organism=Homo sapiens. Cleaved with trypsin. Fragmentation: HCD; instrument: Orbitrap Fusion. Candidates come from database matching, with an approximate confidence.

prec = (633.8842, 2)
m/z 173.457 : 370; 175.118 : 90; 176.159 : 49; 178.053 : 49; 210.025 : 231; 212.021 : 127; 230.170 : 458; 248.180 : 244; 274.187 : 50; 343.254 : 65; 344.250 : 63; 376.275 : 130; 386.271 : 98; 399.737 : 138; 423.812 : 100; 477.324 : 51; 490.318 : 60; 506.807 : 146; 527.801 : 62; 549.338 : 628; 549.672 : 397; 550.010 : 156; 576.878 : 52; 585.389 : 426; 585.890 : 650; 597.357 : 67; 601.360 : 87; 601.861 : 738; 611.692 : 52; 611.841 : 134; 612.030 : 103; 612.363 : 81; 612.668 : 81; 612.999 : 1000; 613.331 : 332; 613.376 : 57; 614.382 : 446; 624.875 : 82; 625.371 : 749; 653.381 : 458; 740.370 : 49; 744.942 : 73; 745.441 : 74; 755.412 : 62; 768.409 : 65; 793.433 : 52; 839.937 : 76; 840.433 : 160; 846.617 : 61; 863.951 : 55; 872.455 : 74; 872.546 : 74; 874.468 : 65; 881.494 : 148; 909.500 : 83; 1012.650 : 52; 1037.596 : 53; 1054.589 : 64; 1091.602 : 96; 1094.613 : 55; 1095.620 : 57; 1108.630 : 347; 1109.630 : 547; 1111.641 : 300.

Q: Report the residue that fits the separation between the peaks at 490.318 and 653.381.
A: The residue mass of tyrosine (Y) is 163.063, which matches the gap of 163.063.

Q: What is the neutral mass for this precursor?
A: A neutral mass of 1265.754 Da follows from (m/z − 1.00728) × 2.

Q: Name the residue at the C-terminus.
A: Lysine, i.e. K.

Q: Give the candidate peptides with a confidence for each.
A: [TMT6plex]-RLN[Deamidated]YGGK[TMT6plex] (99%)

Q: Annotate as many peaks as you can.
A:
230.17: cleaved tag
376.28: y1
386.27: b1
490.32: y3
597.36: b3-NH3
614.38: b3
624.88: precursor-H2O 2+
625.37: precursor-NH3 2+
653.38: y4
768.41: y5
874.47: b6-NH3
881.49: y6

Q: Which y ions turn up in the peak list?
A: y1, y3, y4, y5 and y6.

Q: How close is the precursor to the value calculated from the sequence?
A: Calculated m/z 633.8822 implies an error of +3.2 ppm.

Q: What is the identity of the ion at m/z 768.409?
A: mz=768.409; ion=y5; description=the last 5 residues (NYGGK), charge 1+

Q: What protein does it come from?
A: Semenogelin-2 (SEMG2, Q02383), residues 477 to 483.